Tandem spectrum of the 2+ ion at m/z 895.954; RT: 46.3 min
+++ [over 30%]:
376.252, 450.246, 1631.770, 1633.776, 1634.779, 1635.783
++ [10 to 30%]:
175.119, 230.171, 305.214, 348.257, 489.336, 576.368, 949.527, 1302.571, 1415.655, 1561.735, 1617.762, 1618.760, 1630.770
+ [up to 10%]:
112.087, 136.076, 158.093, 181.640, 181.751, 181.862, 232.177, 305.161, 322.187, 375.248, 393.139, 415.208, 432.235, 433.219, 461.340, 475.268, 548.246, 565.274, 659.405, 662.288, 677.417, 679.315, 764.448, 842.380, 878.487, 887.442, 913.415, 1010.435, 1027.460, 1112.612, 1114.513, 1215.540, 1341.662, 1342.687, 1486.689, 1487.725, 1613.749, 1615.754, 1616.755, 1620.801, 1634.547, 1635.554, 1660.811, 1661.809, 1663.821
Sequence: [+304.2071]-AISTSNAYNDQFR [near certain]
Modified residues: a TMTpro tag on the N-terminus
Bond coverage: 12 of 12
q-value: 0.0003
Residues the ladder does not order: none
Marked peaks: imm R-NH3 112.087 | imm Y 136.076 | y_1-NH3 158.093 | y_1 175.119 | y_2-NH3 305.161 | tag ion 305.214 | y_2 322.187 | a_1 348.257 | b_1 376.252 | internal YND 393.139 | y_3-H2O 432.235 | y_3-NH3 433.219 | y_3 450.246 | a_2 461.340 | b_2 489.336 | y_4-NH3 548.246 | y_4 565.274 | b_3 576.368 | b_4-H2O 659.405 | y_5-NH3 662.288 | b_4 677.417 | y_5 679.315 | b_5 764.448 | y_6 842.380 | b_6 878.487 | prec-NH3++ 887.442 | y_7 913.415 | b_7 949.527 | y_8-NH3 1010.435 | y_8 1027.460 | y_10 1215.540 | y_11 1302.571 | b_10 1341.662 | y_12 1415.655

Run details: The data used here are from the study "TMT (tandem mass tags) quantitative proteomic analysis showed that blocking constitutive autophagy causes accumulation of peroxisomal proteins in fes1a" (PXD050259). The sample originates from Arabidopsis thaliana. Recorded for this sample: material: seedlings; medium: MS solid medium. The proteins were cleaved with trypsin. Spectra were acquired by HCD fragmentation; the instrument was Q Exactive HF.